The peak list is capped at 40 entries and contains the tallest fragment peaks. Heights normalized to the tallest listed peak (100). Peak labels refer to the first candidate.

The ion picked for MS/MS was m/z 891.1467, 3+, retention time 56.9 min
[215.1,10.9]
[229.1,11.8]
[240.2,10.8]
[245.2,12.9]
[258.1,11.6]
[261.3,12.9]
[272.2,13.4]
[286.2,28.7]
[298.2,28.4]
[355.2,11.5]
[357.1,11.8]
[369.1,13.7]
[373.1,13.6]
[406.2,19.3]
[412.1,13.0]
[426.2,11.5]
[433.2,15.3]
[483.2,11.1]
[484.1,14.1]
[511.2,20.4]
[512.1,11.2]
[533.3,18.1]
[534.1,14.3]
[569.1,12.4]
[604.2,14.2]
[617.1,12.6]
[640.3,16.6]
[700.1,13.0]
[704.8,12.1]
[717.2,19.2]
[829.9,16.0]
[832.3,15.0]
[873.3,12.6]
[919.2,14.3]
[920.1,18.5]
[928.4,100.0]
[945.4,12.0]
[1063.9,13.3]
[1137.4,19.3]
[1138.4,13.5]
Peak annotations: a3 at 258.1, b3 at 286.2, y4 at 406.2, b4 at 433.2, y5 at 604.2, y6 at 717.2, y15^2 at 829.9, y7 at 832.3, y17^2 at 928.4, y8 at 945.4, y20^2 at 1063.9
Peptide call: GVEFLTGLPVTNVEGNVIDLK[+70.0419]DGSK (confidence 35%)
Measured neutral mass: 2670.418 Da

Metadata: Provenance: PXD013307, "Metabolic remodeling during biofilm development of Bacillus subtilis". Sample source (organism): Bacillus subtilis subsp. subtilis NCIB 3610 = ATCC 6051 = DSM 10. Sample details: strain: NCIB 3610; material: pellicle biofilm cells; time: 28 h. Protease used: trypsin. Spectra were acquired by HCD fragmentation. Expect fragment mass errors of up to 0.5 m/z.